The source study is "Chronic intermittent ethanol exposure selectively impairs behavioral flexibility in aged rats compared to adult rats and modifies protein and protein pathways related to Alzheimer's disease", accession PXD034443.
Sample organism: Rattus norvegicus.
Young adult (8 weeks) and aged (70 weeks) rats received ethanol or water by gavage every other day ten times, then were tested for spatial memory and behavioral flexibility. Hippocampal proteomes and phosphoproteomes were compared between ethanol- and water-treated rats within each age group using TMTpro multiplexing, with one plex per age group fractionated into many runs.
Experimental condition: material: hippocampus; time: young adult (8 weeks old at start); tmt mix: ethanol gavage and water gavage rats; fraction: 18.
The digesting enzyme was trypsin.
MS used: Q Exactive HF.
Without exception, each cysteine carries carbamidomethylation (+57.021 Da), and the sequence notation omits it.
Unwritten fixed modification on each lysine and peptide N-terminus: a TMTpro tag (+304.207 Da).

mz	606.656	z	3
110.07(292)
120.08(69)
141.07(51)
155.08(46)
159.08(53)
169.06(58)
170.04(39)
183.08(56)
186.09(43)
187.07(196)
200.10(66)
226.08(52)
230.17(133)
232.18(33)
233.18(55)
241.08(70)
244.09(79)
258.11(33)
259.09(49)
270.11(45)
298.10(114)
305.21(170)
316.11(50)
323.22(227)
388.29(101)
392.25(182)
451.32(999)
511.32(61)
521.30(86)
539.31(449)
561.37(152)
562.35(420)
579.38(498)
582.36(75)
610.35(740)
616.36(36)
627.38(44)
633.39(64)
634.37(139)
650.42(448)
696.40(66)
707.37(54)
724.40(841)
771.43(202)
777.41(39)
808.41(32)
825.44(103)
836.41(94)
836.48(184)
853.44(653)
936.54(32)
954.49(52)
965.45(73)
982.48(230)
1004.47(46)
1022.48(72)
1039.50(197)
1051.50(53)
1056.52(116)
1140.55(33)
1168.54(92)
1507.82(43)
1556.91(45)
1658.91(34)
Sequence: SFANEEGEAQK (very high)
Modifications: only the fixed ones; Monoisotopic mass: 1816.9452 Da; Cleavages seen: 10 of 10; Order not shown by the fragments: none
Fragment annotation: 451.32 = y1; 724.40 = b4; 610.35 = b3; 853.44 = b5; 579.38 = y2; 539.31 = b2; 650.42 = y3; 562.35 = y2-NH3; 982.48 = b6; 1039.50 = b7; 187.07 = internal-EG; 836.48 = y5; 392.25 = b1; 305.21 = tag ion; 561.37 = y2-H2O; 298.10 = internal-EEG-H2O; 825.44 = a5; 836.41 = b5-NH3; 1168.54 = b8; 521.30 = b2-H2O; 244.09 = internal-NE; 582.36 = a3; 965.45 = b6-NH3; 1022.48 = b7-NH3; 241.08 = internal-EE-H2O; 120.08 = imm. F; 696.40 = a4; 200.10 = internal-AQ; 633.39 = y3-NH3; 511.32 = a2; 169.06 = internal-EG-H2O; 707.37 = b4-NH3; 159.08 = internal-EG-CO; 226.08 = internal-NE-H2O; 954.49 = a6; 316.11 = internal-EEG; 259.09 = internal-EE; 186.09 = internal-AN; 1140.55 = a8; 258.11 = internal-GEA